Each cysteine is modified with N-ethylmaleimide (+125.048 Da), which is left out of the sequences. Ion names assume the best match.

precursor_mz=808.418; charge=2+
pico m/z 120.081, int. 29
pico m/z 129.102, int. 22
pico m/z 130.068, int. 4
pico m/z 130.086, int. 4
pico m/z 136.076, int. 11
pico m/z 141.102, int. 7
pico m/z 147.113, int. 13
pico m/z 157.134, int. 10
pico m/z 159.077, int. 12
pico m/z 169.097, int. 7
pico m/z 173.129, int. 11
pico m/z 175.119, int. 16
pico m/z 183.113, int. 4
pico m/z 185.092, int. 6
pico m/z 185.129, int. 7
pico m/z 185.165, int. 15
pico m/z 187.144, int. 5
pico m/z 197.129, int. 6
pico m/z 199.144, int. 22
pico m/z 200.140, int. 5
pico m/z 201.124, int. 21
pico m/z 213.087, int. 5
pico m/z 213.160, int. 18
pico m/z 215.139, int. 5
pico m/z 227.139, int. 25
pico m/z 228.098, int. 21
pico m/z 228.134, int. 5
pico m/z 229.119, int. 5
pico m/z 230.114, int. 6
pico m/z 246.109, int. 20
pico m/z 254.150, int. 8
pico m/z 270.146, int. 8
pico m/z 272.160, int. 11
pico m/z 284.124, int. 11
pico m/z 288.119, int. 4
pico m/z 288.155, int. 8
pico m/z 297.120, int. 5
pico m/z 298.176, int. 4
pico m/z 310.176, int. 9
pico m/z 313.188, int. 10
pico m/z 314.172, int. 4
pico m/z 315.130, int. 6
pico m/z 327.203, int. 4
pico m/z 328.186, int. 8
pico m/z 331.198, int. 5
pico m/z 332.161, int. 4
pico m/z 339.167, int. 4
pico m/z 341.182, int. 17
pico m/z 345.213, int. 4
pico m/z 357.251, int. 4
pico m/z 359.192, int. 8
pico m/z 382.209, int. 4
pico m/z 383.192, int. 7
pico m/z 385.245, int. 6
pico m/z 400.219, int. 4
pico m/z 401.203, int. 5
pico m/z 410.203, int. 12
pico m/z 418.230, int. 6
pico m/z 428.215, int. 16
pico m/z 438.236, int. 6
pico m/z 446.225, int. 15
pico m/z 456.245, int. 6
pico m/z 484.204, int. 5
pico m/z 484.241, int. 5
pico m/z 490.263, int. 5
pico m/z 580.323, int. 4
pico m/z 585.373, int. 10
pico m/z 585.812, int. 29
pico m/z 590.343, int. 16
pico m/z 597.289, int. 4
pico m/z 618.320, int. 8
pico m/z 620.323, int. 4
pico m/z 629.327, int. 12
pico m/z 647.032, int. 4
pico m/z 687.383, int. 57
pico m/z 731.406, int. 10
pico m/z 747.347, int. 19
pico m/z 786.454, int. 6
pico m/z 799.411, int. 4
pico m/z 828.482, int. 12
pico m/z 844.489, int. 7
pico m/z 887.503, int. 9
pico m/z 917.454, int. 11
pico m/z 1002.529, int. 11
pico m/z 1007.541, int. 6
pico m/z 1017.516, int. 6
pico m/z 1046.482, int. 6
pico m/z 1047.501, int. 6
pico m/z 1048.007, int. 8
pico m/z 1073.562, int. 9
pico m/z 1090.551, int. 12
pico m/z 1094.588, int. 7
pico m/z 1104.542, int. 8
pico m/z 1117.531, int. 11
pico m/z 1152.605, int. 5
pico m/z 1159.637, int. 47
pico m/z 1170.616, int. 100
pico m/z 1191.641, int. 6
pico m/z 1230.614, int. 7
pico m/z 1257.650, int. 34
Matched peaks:
- 147.113: y1
- 687.383: y6
- 786.454: y7
- 887.503: y8
- 1002.529: y9
- 1073.562: y10
- 1170.616: y11
- 585.812: y11^2+
- 1257.650: y12
- 629.327: y12^2+
- 159.077: b2
- 246.109: b3
- 359.192: b4
- 446.225: b5
- 129.102: y1-H2O
- 130.086: y1-NH3
- 1152.605: y11-H2O
- 620.323: y12-H2O^2+
- 228.098: b3-H2O
- 341.182: b4-H2O
- 428.215: b5-H2O
- 331.198: a4
- 418.230: a5
- 799.411: precursor-H2O^2+
- 254.150: ASL-H2O internal
- 270.146: SLS-H2O internal
- 272.160: ASL internal
- 284.124: PAD internal
- 288.119: ADT internal
- 288.155: SLS internal
- 298.176: LSP internal
- 484.241: PADTV internal
Likeliest peptide: SASLSPADTVPLSGWK
Confidence in the match: firm, 99%
Chemical formula: C72H114N18O24
Calculated monoisotopic mass: 1614.8253 Da
Intensity explained: 45%
Bonds covered: 10 of 15
Neutral mass: 1614.821 Da
Stretches of unproven order: S1-A2, P11-W15

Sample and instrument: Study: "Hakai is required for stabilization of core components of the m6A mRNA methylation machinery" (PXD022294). Taxon: Drosophila melanogaster. S2R+ cells depleted by dsRNA over 6 days, MG132 for 6 h before RIPA lysis; SILAC heavy/light lysates mixed 1:1, in-gel trypsin digestion, C18 StageTips; LC-MS/MS on Q Exactive Plus, MaxQuant quantification. Digestion enzyme: trypsin. Acquisition: HCD on Q Exactive Plus.